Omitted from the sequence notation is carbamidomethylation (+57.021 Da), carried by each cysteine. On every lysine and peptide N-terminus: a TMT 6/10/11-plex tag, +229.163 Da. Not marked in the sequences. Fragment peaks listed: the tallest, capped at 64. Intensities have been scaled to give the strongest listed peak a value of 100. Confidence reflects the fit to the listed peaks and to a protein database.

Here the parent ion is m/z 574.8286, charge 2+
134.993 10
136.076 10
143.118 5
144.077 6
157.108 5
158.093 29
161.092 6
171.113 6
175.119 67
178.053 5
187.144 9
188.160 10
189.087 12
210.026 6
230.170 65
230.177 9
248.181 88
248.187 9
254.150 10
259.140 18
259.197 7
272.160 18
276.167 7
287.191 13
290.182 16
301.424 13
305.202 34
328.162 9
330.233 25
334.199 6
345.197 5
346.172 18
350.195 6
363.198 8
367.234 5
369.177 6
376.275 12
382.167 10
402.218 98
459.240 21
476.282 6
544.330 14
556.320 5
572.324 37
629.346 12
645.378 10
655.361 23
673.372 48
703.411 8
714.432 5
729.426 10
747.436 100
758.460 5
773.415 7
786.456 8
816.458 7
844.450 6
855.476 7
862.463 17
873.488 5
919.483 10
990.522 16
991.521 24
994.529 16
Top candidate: GN(deam)GLTISTR (99%)
PTMs: deamidation on N2 | Formula: C45[13C]4H86N13[15N]O17 | Calculated mass: 1147.6400 Da | Precursor mass error: +2.3 ppm | Matched intensity: 63% | Bonds covered: 8 of 8 | Taxon: Mus musculus
Fragment assignments: 747.436 y7, 402.218 b2, 175.119 y1, 230.170 cleaved tag, 673.372 b5, 572.324 b4, 158.093 y1-NH3, 655.361 b5-H2O, 459.240 b3, 272.160 int GLT, 346.172 y3-NH3, 259.140 y2-NH3, 862.463 y8, 544.330 a4, 287.191 b1, 189.087 int ST, 729.426 y7-H2O, 645.378 a5, 254.150 int GLT-H2O, 786.456 b6, 363.198 y3, 276.167 y2, 855.476 b7-H2O, 259.197 a1, 476.282 y4, 171.113 int GL, 844.450 y8-H2O, 161.092 int ST-CO, 873.488 b7, 758.460 a6, 157.108 y1-H2O, 143.118 int GL-CO

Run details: Sample source (organism): Mus musculus. The sample: run type: fraction series; material: hippocampus; time: 12 months of age; extract: RIPA-insoluble fraction (8 M urea, 2% SDS); tmt mix: wild type and N40K transgenic; fraction: 35. Digestion protease: trypsin. The spectra come from Q Exactive HF, and fragmentation was by HCD.